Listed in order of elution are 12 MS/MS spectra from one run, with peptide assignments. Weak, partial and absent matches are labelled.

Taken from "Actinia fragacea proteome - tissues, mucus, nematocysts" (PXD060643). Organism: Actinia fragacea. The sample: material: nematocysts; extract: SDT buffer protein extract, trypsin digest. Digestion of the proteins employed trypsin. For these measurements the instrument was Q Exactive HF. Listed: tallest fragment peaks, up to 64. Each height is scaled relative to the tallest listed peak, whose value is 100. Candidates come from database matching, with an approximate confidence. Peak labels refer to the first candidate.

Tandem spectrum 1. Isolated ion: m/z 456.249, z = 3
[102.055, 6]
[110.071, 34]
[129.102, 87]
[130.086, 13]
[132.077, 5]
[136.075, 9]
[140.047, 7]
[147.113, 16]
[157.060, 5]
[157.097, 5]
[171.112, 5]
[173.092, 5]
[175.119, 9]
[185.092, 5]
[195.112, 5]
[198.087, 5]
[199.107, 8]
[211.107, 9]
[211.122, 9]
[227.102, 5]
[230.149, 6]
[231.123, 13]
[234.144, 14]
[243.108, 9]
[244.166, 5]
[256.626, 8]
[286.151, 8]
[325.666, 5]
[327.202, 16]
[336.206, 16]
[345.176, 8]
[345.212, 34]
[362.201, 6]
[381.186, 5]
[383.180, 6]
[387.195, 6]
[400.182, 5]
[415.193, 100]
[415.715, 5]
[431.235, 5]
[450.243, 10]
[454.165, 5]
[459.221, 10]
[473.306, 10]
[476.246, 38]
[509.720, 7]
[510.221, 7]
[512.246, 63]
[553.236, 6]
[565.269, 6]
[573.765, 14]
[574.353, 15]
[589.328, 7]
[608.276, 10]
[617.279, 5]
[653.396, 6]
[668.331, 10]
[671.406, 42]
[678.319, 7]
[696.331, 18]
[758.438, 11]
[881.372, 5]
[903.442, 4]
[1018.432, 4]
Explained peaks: {"147.113": "y1 +K", "345.212": "y3 +PT", "473.306": "y4 +K", "574.353": "y5 +T", "671.406": "y6 +P", "336.206": "y6^2", "758.438": "y7 +S", "286.151": "b2 +RE", "415.193": "b3 +E", "512.246": "b4 +P", "256.626": "b4^2", "696.331": "b6 +PS", "129.102": "y1-H2O", "130.086": "y1-NH3", "230.149": "y2-H2O", "327.202": "y3-H2O", "653.396": "y6-H2O", "678.319": "b6-H2O", "387.195": "a3", "668.331": "a6", "450.243": "precursor-H2O^3", "157.097": "PS-CO internal", "171.112": "PT-CO internal", "185.092": "PS internal", "195.112": "PP internal", "199.107": "PT internal", "227.102": "EP internal", "102.055": "imm E"}
Possible peptides:
1) REEPPSPTKPTK (confident, 99%)
Explained intensity: 64%; Source protein: Alpha-adducin-like (LOC116291292, A0A6P8HNR1); Residues whose order the peaks leave open: R1-E2, P10-T11

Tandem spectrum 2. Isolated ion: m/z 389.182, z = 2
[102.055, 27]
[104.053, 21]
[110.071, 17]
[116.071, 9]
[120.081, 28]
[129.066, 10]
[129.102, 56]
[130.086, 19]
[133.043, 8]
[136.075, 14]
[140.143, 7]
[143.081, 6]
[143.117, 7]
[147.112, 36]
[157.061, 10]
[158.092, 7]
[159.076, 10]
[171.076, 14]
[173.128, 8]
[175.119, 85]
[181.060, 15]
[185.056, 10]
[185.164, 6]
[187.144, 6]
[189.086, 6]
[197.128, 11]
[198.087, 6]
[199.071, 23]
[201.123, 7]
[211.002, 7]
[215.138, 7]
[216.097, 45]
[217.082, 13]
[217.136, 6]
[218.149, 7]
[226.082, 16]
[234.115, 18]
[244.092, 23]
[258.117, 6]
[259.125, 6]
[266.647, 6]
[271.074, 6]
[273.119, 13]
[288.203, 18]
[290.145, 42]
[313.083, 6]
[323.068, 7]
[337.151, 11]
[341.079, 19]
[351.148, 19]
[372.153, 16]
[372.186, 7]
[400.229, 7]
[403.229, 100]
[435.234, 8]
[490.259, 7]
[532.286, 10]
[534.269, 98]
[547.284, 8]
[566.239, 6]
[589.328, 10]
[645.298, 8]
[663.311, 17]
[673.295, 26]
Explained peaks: {"147.112": "y1 +K", "218.149": "y2 +A", "403.229": "y4 +NA", "534.269": "y5 +M", "244.092": "b2 +EN", "129.102": "y1-H2O", "130.086": "y1-NH3", "201.123": "y2-NH3", "259.125": "y5-NH3^2", "226.082": "b2-H2O", "102.055": "a1", "216.097": "a2", "104.053": "imm M"}
Possible peptides:
1) ENMNAAK (fairly confident, 95%)
Explained intensity: 41%; Source protein: Coiled-coil domain-containing protein 57-like isoform X1 (LOC116293007, A0A6P8HUH4); Residues whose order the peaks leave open: E1-N2, N4-A5

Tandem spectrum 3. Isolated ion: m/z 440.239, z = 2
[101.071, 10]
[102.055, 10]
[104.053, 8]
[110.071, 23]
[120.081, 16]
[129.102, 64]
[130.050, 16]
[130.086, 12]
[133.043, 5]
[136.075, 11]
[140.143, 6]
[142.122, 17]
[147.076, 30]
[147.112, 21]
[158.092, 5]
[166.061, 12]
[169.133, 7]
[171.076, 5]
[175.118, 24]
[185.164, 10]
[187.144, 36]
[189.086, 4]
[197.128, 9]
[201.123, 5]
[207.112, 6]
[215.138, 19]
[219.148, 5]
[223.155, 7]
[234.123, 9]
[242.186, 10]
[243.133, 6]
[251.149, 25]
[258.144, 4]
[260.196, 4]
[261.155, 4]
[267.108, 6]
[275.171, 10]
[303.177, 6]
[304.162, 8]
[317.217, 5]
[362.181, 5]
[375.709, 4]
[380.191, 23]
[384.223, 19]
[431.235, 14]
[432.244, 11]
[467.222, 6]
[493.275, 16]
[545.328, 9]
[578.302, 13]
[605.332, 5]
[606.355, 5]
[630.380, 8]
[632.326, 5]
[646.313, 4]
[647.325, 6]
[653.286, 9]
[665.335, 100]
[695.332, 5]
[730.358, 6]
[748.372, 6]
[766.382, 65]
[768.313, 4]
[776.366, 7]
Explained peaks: {"175.118": "y1 +R", "303.177": "y2 +Q", "431.235": "y3 +Q", "578.302": "y4 +F", "665.335": "y5 +S", "766.382": "y6 +T", "215.138": "b2 +IT", "158.092": "y1-NH3", "647.325": "y5-H2O", "748.372": "y6-H2O", "197.128": "b2-H2O", "187.144": "a2", "101.071": "imm Q", "120.081": "imm F"}
Possible peptides:
1) ITSFQQR (confident, 98%)
Explained intensity: 38%; Source protein: Peroxidasin homolog (LOC116288916, A0A6P8H817); Residues whose order the peaks leave open: none

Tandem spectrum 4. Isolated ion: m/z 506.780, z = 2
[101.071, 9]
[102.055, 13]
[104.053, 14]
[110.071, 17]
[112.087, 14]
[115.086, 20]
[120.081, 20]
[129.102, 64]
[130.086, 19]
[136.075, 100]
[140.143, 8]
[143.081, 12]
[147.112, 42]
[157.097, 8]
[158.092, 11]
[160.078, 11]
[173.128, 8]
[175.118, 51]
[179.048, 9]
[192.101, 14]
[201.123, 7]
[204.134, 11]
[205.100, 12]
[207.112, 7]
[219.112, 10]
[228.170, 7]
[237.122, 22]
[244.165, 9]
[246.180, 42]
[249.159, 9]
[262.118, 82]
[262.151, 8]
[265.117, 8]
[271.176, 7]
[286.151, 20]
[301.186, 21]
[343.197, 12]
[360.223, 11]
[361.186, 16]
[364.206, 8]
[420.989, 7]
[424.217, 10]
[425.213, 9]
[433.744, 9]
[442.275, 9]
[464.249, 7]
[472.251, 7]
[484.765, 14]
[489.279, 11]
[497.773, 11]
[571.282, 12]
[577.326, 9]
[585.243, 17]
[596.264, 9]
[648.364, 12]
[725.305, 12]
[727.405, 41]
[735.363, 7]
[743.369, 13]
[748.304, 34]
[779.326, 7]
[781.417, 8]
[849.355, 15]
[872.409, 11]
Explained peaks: {"175.118": "y1 +R", "442.275": "y4 +PLG", "727.405": "y7 +PST", "364.206": "y7^2", "286.151": "b2 +[Acetyl]-SR", "571.282": "b5 +PST", "781.417": "b7 +PL", "158.092": "y1-NH3", "433.744": "y8-NH3^2", "102.055": "a1", "497.773": "precursor-H2O^2", "112.087": "imm R-NH3"}
Possible peptides:
1) [Acetyl]-SRPSTPLGR (tentative, 45%)
2) none of these (tentative, 55%)

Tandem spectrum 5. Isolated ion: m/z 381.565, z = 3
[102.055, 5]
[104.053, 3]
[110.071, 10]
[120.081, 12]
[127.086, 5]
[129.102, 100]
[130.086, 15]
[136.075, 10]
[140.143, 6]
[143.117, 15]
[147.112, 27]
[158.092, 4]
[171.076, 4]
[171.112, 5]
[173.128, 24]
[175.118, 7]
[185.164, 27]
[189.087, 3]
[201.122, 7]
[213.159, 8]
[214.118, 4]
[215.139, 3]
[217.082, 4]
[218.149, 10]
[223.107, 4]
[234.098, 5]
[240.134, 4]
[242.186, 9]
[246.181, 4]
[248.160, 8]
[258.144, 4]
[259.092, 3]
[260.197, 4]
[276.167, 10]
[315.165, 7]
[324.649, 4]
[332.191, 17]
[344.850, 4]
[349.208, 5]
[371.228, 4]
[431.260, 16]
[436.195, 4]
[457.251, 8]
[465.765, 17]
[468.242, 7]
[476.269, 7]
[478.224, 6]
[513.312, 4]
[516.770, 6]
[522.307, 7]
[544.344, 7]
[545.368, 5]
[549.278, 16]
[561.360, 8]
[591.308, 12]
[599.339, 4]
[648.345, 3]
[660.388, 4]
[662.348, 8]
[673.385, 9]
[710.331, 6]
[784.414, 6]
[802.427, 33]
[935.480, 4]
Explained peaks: {"147.112": "y1 +K", "218.149": "y2 +A", "332.191": "y3 +N", "431.260": "y4 +V", "544.344": "y5 +L", "673.385": "y6 +E", "802.427": "y7 +E", "465.765": "y8^2 +K", "522.307": "y9^2 +L", "213.159": "b2 +VL", "599.339": "b5 +KEE", "129.102": "y1-H2O", "130.086": "y1-NH3", "201.122": "y2-NH3", "315.165": "y3-NH3", "784.414": "y7-H2O", "457.251": "y8-NH3^2", "185.164": "a2", "371.228": "LKE internal", "102.055": "imm E"}
Possible peptides:
1) VLKEELVNAK (confident, 99%)
Explained intensity: 54%; Source protein: Uncharacterized protein LOC116288607 (LOC116288607, A0A6P8HF99); Residues whose order the peaks leave open: none

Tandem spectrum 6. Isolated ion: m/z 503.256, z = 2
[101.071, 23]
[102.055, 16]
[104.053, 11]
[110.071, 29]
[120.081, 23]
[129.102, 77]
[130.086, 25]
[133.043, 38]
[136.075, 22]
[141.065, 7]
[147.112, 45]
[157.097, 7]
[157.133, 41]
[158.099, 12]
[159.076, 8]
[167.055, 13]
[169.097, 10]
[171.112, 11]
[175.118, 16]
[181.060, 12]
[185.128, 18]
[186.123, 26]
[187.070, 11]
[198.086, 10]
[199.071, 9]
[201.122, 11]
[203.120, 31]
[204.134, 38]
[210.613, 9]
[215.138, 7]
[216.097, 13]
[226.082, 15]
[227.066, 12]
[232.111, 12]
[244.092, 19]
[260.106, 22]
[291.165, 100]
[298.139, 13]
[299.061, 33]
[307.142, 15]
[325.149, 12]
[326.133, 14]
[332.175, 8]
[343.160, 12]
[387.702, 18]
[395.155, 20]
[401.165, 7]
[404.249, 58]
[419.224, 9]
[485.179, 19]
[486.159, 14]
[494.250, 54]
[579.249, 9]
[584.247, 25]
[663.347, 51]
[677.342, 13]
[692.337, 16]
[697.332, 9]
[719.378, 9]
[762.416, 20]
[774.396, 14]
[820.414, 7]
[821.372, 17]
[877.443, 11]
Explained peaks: {"147.112": "y1 +K", "204.134": "y2 +G", "419.224": "y4 +SQ", "579.249": "y5 +C[Carbamidomethyl]", "692.337": "y6 +L", "821.372": "y7 +E", "185.128": "b2 +AL", "129.102": "y1-H2O", "130.086": "y1-NH3", "186.123": "y2-H2O", "157.133": "a2", "494.250": "precursor-H2O^2", "101.071": "imm Q", "102.055": "imm E", "133.043": "imm C(cam)"}
Possible peptides:
1) ALELC[Carbamidomethyl]SQGK (fairly confident, 90%)
Explained intensity: 34%; Source protein: Quinone oxidoreductase-like protein 2 homolog (LOC116295268, A0A6P8HU21); Residues whose order the peaks leave open: A1-L2, S6-Q7

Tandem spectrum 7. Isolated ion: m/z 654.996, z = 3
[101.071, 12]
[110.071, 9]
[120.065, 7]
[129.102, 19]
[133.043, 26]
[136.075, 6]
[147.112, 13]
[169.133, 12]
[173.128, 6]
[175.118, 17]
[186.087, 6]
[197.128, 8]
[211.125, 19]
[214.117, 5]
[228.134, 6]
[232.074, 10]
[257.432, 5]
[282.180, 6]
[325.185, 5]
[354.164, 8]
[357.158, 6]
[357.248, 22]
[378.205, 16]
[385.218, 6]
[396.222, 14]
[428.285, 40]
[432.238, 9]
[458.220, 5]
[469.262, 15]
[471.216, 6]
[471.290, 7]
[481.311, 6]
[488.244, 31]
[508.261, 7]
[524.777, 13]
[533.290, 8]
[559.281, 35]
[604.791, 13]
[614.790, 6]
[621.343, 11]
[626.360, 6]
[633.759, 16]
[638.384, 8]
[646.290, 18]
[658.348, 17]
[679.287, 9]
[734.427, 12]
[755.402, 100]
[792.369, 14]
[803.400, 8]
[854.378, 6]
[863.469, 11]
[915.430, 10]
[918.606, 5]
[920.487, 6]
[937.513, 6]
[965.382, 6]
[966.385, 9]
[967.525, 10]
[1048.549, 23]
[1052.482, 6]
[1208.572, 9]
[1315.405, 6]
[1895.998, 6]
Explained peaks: nothing assigned
Possible peptides: no reliable match

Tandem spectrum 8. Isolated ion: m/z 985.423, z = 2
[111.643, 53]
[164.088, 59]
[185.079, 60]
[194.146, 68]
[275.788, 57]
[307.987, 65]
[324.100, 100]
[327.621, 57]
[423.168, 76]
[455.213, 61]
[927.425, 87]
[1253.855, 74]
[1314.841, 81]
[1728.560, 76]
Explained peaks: nothing assigned
Possible peptides: not identified

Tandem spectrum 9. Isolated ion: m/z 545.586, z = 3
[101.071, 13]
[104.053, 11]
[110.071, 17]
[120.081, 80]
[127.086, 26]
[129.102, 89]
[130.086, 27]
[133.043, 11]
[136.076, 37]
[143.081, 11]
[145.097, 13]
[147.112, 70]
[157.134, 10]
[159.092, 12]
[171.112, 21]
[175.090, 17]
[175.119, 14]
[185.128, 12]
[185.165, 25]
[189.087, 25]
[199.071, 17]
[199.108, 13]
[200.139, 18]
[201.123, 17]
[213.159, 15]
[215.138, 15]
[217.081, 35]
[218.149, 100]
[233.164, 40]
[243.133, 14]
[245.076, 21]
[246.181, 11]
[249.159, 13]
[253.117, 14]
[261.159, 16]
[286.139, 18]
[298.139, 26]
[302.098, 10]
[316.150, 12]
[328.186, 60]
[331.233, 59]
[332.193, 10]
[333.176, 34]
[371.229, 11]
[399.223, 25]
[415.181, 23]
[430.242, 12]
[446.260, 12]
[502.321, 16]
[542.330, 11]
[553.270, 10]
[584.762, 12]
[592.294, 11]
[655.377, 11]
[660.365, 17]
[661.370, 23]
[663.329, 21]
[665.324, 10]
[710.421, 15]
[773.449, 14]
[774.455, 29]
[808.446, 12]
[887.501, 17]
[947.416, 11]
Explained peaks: nothing assigned
Possible peptides: no peptide assigned

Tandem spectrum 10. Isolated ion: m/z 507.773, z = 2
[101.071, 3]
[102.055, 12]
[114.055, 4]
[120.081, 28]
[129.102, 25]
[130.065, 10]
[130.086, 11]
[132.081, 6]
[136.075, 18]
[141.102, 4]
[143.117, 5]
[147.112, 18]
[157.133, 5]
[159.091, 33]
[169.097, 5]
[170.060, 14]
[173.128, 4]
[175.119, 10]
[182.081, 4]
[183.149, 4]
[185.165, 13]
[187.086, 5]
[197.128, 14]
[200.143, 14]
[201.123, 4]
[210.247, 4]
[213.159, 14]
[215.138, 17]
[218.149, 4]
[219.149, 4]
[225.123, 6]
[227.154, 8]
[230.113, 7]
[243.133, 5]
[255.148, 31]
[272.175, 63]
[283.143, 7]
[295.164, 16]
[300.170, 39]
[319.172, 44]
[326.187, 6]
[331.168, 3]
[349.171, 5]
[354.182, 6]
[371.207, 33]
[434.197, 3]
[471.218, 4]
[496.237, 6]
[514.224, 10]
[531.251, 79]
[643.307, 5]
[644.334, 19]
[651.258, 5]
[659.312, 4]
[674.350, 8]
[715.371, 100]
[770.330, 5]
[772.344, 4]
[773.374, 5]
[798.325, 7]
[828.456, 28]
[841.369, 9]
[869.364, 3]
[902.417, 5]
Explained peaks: {"175.119": "y1 +R", "319.172": "y3 +SG", "434.197": "y4 +D", "531.251": "y5 +P", "644.334": "y6 +I", "715.371": "y7 +A", "828.456": "y8 +L", "300.170": "b2 +WL", "371.207": "b3 +A", "514.224": "y5-NH3", "272.175": "a2", "159.091": "imm W"}
Possible peptides:
1) WLAIPDSGR (confident, 99%)
Explained intensity: 51%; Source protein: Enoyl-CoA delta isomerase 1, mitochondrial (LOC116291457, A0A6P8HPA0); Residues whose order the peaks leave open: S7-G8
Apparently also in the isolation window: EIEFFSDK (2+), giving y1 147.112, b2 243.133, y3 349.171, y4 496.237, y5 643.307, y6 772.344

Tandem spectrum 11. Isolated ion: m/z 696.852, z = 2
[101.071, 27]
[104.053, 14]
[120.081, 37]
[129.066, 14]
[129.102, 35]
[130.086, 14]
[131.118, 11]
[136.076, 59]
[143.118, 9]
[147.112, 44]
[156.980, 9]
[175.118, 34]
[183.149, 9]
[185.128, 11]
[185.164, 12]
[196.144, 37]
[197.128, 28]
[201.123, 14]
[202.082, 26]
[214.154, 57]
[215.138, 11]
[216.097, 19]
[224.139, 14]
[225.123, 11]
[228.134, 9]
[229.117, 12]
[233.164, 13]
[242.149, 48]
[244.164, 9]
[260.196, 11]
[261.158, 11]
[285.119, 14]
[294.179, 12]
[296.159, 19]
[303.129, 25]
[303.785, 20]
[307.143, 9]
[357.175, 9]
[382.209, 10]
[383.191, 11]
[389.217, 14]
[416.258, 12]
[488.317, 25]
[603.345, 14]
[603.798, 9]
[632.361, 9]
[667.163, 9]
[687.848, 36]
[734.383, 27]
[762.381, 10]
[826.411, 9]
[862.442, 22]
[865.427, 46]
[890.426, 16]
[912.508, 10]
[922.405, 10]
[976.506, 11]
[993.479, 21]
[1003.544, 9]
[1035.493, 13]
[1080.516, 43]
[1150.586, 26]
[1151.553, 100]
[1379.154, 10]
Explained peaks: {"175.118": "y1 +R", "488.317": "y4 +VTI", "603.345": "y5 +D", "734.383": "y6 +M", "865.427": "y7 +M", "993.479": "y8 +Q", "1080.516": "y9 +S", "1151.553": "y10 +A", "242.149": "b2 +QI", "224.139": "b2-H2O", "225.123": "b2-NH3", "296.159": "b3-NH3", "382.209": "b4-H2O", "383.191": "b4-NH3", "101.071": "a1", "214.154": "a2", "687.848": "precursor-H2O^2", "185.128": "IA internal", "197.128": "TI-H2O internal", "201.123": "VT internal", "215.138": "TI internal", "216.097": "SQ internal", "104.053": "imm M"}
Possible peptides:
1) QIASQMMDVTIR (confident, 99%)
Explained intensity: 49%; Source protein: AP-3 complex subunit delta (LOC116301682, A0A6P8IID1); Residues whose order the peaks leave open: Q1-I2, V9-I11

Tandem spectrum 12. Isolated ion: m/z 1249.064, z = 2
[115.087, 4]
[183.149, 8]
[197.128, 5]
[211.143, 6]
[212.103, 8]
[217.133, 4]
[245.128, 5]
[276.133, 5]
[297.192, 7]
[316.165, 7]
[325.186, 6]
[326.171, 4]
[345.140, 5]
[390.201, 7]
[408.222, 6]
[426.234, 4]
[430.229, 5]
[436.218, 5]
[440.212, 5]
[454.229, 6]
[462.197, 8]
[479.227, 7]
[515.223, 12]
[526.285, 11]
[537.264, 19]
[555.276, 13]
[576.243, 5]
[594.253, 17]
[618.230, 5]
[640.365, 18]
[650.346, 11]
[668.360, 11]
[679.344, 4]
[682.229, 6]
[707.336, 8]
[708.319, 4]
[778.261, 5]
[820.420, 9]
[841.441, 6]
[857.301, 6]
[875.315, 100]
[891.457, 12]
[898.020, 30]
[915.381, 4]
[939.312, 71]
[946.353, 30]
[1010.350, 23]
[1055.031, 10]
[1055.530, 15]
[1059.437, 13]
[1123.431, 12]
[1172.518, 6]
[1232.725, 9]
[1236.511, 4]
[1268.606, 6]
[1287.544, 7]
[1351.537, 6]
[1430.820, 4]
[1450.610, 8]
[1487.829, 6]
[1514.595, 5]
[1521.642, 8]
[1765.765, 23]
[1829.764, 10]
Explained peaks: nothing assigned
Possible peptides: no confident match